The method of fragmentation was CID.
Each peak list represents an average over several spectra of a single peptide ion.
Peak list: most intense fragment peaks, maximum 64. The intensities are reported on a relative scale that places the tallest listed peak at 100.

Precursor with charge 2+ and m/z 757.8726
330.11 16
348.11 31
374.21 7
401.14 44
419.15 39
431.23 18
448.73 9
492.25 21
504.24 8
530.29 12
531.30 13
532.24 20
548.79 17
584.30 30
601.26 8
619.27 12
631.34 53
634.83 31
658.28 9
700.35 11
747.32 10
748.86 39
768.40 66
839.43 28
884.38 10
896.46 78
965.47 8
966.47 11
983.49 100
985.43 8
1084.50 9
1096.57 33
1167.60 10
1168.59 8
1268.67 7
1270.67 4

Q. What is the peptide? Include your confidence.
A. DMTALSGAHTVGQAR (prob. 0.99)

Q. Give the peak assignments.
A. [(983.49, "y10"), (896.46, "y9"), (768.40, "y7"), (631.34, "y6"), (401.14, "b4-H2O"), (419.15, "b4"), (748.86, "precursor-H2O(2+)"), (1096.57, "y11"), (634.83, "y13(2+)"), (348.11, "b3"), (584.30, "y12(2+)"), (839.43, "y8"), (492.25, "y10(2+)"), (532.24, "b5"), (431.23, "y4"), (548.79, "y11(2+)"), (330.11, "b3-H2O"), (530.29, "y5"), (619.27, "b6"), (966.47, "y10-NH3"), (700.35, "y14(2+)"), (884.38, "b9"), (1167.60, "y12"), (747.32, "b8"), (448.73, "y9(2+)"), (1084.50, "b11"), (658.28, "b7-H2O"), (504.24, "a5"), (985.43, "b10"), (601.26, "b6-H2O"), (1168.59, "y12 M+1"), (965.47, "y10-H2O"), (374.21, "y3")]

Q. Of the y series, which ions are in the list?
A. y3, y4, y5, y6, y7, y8, y9, y10, y11, y12, y13 and y14.

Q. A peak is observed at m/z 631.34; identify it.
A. It is y6 at m/z 631.34: the last 6 residues (TVGQAR), charge 1+.